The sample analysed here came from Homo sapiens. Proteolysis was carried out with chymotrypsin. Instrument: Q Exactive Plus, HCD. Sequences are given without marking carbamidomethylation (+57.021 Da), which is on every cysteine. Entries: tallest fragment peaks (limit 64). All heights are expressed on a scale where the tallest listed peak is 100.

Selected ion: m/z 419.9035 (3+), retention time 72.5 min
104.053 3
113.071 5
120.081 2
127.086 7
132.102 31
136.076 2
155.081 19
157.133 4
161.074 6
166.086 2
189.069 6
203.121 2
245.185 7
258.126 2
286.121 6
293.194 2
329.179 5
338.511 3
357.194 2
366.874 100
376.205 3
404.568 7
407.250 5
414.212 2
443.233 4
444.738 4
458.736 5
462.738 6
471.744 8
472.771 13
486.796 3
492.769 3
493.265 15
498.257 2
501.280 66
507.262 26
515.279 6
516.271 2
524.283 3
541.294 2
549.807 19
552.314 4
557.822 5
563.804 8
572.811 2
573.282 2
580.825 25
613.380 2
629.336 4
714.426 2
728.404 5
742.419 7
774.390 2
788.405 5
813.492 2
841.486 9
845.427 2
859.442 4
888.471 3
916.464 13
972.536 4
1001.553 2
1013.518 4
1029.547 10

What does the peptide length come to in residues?
Its length is 12 residues.

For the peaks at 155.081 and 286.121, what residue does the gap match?
The two peaks differ by 131.040; this matches methionine (M), residue mass 131.040.

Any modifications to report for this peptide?
Negative.

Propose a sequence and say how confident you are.
PGMVERSKGAIL
Confidence: high, 99%

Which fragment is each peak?
immonium M at 104.053 | a2 at 127.086 | y1 at 132.102 | b2 at 155.081 | y2 at 245.185 | a3 at 258.126 | b3 at 286.121 | b8^2 at 443.233 | b9-H2O^2 at 462.738 | b9^2 at 471.744 | y9^2 at 486.796 | b10-H2O^2 at 498.257 | int. ERSK at 501.280 | b10^2 at 507.262 | y10^2 at 552.314 | b11^2 at 563.804 | y11^2 at 580.825 | b10 at 1013.518

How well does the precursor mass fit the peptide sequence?
The deviation from the calculated m/z of 419.9043 is -1.9 ppm.